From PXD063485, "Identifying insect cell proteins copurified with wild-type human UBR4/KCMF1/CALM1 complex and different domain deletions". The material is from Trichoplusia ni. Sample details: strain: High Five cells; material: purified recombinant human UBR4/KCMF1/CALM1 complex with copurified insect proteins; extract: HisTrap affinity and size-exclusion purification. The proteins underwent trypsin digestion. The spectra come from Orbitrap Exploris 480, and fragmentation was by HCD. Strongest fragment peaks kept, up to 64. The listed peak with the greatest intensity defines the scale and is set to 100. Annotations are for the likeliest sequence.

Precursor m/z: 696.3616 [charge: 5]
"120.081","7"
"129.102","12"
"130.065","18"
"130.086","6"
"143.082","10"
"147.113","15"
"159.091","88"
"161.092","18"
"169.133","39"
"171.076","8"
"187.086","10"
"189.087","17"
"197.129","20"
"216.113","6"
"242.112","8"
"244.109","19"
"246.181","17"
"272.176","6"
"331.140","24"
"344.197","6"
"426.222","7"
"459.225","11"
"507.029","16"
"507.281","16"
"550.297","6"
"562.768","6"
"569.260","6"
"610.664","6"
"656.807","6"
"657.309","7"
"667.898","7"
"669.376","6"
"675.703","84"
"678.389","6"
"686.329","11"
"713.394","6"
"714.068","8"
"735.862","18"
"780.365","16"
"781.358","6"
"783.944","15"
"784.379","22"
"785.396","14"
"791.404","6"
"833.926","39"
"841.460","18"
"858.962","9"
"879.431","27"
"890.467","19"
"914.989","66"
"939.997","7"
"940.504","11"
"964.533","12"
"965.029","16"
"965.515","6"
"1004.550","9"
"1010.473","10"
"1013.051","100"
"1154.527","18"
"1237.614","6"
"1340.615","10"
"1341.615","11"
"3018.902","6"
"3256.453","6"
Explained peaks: 147.11 y1 | 246.18 y2 | 667.90 y12++ | 783.94 y14++ | 841.46 y15++ | 914.99 y16++ | 964.53 y17++ | 1013.05 y18++ | 675.70 y18+++ | 713.39 y19+++ | 189.09 b2 | 780.37 b9 | 879.43 b10 | 1010.47 b11 | 1154.53 b13 | 1340.62 b14 | 129.10 y1-H2O | 130.09 y1-NH3 | 1004.55 y18-NH3++ | 171.08 b2-H2O | 242.11 b3-H2O | 161.09 a2 | 169.13 internal PV-CO | 197.13 internal PV | 216.11 internal GW-CO | 244.11 internal GW | 331.14 internal SGW | 344.20 internal PVF | 459.23 internal PVFD | 120.08 Imm-F | 159.09 Imm-W | 965.03 y17++ iso1 | 1341.62 b14 iso1
Peptide matches:
  STATPHGGAVMSGWIPVFDTMHGIRGELNVIVK [highly likely, 90%]
Mods: none
Elemental formula: C155H245N43O44S2
Theoretical neutral mass: 3476.7697 Da
Error: +0.6 ppm
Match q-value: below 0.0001
Protein: Uncharacterized protein LOC113499219 isoform X1 (LOC113499219, A0A7E5W465)
Taxon: Trichoplusia ni
Measured neutral mass: 3476.772 Da
Order not fixed by the main ion series: S1-T2, A3-A9, S12-G13, T20-M21, H22-I31